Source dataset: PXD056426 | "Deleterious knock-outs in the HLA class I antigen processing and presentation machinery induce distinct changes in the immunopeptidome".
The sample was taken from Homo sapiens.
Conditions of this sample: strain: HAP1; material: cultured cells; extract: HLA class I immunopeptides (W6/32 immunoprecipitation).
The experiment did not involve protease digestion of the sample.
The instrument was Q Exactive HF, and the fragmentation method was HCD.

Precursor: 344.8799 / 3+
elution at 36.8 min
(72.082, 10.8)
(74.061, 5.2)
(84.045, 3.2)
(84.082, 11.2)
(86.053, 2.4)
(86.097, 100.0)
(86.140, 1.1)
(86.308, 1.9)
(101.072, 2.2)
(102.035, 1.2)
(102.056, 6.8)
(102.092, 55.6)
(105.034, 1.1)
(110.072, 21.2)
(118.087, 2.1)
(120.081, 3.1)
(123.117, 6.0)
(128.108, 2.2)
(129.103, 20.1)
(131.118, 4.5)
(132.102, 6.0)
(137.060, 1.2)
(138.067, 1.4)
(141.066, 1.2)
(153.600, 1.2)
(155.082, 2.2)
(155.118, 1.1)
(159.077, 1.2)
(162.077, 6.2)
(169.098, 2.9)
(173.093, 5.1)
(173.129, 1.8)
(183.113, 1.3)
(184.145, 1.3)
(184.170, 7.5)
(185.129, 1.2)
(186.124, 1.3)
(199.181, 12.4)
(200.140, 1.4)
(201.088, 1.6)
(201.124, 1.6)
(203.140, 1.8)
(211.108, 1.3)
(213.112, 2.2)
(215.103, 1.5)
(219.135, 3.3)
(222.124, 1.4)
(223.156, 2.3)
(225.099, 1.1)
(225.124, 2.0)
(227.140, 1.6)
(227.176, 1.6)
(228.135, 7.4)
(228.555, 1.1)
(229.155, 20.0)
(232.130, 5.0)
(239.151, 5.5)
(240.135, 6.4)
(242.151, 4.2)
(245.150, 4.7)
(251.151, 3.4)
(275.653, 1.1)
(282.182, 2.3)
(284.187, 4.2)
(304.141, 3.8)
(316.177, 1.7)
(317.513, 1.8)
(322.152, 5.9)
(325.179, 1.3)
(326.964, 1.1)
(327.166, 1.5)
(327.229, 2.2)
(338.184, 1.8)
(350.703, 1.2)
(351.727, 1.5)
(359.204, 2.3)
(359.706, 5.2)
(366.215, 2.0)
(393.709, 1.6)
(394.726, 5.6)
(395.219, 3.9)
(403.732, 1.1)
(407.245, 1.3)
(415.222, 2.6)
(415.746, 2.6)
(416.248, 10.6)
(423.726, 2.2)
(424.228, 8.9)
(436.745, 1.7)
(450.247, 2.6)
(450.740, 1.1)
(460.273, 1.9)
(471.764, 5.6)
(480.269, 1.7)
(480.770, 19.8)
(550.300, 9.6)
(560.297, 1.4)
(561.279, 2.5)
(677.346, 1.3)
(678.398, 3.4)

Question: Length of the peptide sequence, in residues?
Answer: The peptide is 9 residues long.

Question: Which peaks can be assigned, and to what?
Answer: 132.102: y1, 229.155: y2, 366.215: y3, 550.300: y5, 275.653: y5++, 678.398: y6, 403.732: y7++, 460.273: y8++, 227.176: b2, 394.726: y7-H2O++, 395.219: y7-NH3++, 282.182: b5-NH3++, 199.181: a2, 304.141: internal PSH-H2O, 322.152: internal PSH, 450.247: internal KPSH, 84.045: Q-NH3 immonium, 84.082: K-NH3 immonium, 86.097: L/I immonium, 101.072: Q immonium, 110.072: H immonium

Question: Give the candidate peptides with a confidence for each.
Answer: LIQKPSHPL
Match probability: 99%

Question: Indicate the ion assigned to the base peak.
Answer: At m/z 86.097 the ion is L/I immonium, which denotes the immonium ion of leucine or isoleucine.